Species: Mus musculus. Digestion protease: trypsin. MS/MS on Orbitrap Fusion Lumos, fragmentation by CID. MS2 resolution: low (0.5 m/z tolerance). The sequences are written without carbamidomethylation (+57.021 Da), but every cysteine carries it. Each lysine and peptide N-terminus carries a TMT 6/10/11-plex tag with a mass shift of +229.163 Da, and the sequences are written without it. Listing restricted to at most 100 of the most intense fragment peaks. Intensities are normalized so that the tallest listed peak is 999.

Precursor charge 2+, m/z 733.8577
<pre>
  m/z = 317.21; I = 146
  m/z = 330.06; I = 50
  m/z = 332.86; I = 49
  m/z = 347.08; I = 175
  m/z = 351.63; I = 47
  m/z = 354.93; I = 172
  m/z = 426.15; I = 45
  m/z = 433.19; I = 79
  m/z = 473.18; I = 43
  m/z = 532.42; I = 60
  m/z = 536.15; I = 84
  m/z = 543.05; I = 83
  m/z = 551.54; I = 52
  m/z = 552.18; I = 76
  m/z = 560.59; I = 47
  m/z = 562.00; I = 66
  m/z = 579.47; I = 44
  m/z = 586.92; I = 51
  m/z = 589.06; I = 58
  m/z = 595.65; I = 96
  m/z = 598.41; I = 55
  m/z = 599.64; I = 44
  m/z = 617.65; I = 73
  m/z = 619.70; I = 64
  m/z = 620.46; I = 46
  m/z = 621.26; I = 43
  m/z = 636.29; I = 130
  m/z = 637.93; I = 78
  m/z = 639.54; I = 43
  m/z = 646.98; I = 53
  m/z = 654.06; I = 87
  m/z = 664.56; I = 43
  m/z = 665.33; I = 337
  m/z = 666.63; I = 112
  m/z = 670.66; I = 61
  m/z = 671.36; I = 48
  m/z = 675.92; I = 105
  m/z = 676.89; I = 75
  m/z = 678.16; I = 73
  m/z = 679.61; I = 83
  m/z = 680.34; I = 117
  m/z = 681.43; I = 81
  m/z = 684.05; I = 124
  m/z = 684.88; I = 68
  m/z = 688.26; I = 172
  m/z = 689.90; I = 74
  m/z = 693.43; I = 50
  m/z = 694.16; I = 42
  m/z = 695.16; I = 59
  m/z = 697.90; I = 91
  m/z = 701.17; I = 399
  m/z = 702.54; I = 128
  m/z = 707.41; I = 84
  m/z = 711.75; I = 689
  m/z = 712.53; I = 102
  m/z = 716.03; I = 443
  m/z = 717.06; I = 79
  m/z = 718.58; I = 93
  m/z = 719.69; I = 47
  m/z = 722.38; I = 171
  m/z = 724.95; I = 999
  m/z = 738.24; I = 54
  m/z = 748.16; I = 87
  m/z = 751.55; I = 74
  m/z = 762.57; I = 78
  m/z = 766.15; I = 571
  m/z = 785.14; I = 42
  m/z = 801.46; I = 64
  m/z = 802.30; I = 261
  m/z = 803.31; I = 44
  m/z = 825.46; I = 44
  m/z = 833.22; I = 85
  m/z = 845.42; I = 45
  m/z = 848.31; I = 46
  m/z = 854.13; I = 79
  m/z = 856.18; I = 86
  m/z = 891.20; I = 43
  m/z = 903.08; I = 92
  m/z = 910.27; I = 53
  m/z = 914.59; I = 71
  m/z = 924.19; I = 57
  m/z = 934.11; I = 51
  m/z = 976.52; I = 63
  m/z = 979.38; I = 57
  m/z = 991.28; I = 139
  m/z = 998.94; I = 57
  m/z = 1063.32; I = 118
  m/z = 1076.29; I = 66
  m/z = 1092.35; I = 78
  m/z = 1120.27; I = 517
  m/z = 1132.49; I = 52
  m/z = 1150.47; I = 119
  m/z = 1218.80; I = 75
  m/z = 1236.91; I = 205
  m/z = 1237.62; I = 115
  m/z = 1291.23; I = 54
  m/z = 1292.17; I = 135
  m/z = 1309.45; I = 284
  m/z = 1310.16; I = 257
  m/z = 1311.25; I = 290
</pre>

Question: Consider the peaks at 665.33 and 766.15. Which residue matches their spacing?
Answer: Spacing 100.82 -> threonine (T), residue mass 101.05.

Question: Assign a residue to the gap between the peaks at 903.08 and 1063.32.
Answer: The step is 160.24; cysteine (C) with carbamidomethylation has residue mass 160.03 and matches it.

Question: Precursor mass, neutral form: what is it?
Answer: That works out to 1465.701 Da: (m/z − 1.00728) × 2.

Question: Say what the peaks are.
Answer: 347.08 y3, 701.17 y6, 802.30 y7, 903.08 y8, 1063.32 y9, 1150.47 y10, 317.21 b1, 665.33 b4, 766.15 b5, 991.28 b7, 1120.27 b8, 330.06 y3-NH3, 748.16 b5-H2O, 536.15 a3, 724.95 precursor-H2O++, 803.31 y7 13C

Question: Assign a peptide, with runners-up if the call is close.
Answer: SSCTTPQEATR (99%)

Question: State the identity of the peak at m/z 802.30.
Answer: Identity of m/z 802.30: y7 - the last 7 residues (TPQEATR), charge 1+.

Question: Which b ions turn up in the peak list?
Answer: b1, b4, b5, b7 and b8.